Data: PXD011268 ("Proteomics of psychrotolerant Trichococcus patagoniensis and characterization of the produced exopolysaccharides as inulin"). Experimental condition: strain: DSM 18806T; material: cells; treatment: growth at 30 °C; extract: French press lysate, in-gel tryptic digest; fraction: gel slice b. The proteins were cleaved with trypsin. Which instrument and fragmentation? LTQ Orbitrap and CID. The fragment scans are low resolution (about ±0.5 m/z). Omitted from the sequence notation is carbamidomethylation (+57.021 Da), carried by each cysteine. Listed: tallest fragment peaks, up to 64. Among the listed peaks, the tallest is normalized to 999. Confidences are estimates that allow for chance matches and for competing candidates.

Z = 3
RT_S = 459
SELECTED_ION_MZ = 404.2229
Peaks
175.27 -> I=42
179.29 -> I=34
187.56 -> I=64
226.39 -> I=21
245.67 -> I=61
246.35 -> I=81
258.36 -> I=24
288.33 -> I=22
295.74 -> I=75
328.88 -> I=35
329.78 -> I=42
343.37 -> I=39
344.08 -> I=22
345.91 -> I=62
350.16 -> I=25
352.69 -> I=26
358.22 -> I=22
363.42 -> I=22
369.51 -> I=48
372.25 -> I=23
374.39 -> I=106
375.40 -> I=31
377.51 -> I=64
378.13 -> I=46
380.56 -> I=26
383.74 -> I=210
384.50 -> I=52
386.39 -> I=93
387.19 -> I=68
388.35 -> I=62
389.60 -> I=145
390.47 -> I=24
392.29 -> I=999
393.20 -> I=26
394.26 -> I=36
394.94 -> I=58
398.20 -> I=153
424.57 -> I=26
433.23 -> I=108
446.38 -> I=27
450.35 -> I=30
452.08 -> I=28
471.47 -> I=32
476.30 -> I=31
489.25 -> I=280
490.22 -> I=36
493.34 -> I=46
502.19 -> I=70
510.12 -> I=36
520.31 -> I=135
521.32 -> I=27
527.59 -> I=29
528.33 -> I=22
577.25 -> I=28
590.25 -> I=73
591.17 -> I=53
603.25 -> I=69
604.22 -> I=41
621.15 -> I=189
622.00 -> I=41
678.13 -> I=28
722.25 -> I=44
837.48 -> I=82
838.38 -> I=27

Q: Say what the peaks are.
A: 246.35 -> y2 +AR; 374.39 -> y3 +K; 489.25 -> y4 +D; 590.25 -> y5 +T; 389.60 -> y7^2 +ST; 433.23 -> b3 +RIY; 520.31 -> b4 +S; 621.15 -> b5 +T; 722.25 -> b6 +T; 837.48 -> b7 +D; 398.20 -> parent-H2O^3; 375.40 -> y3 iso1; 490.22 -> y4 iso1; 521.32 -> b4 iso1; 622.00 -> b5 iso1; 838.38 -> b7 iso1

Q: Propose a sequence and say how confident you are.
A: {"RIYSTTDKAR": "99%"}

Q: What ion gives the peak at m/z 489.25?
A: m/z 489.25 is y4: the last 4 residues (DKAR), charge 1+.

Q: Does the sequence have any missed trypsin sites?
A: Yes: after R1 and K8 (2 in all).

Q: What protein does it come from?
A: Glucose-6-phosphate isomerase (pgi, A0A2T5IJ61), residues 174 to 183.

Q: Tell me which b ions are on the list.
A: b3, b4, b5, b6 and b7.